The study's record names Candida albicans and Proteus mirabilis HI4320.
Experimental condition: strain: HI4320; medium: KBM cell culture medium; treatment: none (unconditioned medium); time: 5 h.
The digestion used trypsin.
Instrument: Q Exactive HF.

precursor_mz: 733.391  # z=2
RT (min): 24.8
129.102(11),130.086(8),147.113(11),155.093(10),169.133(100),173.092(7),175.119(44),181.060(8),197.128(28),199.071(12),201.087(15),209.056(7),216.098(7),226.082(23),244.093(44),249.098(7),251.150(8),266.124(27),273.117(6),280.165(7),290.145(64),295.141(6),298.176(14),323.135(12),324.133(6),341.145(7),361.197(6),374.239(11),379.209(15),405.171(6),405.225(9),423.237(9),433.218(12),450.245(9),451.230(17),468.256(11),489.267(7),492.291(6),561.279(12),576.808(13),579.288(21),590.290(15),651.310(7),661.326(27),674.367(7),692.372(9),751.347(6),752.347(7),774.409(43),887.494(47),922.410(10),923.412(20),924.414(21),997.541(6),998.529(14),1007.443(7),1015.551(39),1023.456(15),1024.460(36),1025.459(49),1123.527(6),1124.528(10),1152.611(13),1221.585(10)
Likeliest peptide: EAIHQILAGKDDR
Certainty: 99%
Competing matches: n/a
Elemental formula: C62H104N20O21; Theoretical neutral mass: 1464.7685 Da; Share of listed intensity explained: 47%; Bond coverage: 10 of 12; Source protein: Phospho-2-dehydro-3-deoxyheptonate aldolase (aroG, B4ESS9); Location: 41-53; Taxon: Proteus mirabilis; Measured neutral mass: 1464.767 Da
Identified fragments: a(2) 173.09, y(1) 175.12, b(2) 201.09, int. IH 251.15, int. HQ 266.12, y(2)-NH3 273.12, y(2) 290.15, int. IHQ 379.21, y(3) 405.17, a(4) 423.24, b(4)-H2O 433.22, int. AIHQ 450.25, b(4) 451.23, int. IHQI 492.29, b(5)-H2O 561.28, y(10)²⁺ 576.81, b(5) 579.29, y(5) 590.29, y(6) 661.33, b(6)-H2O 674.37, b(6) 692.37, y(7) 774.41, y(8) 887.49, y(9)-H2O 997.54, y(9)-NH3 998.53, y(9) 1015.55, y(10) 1152.61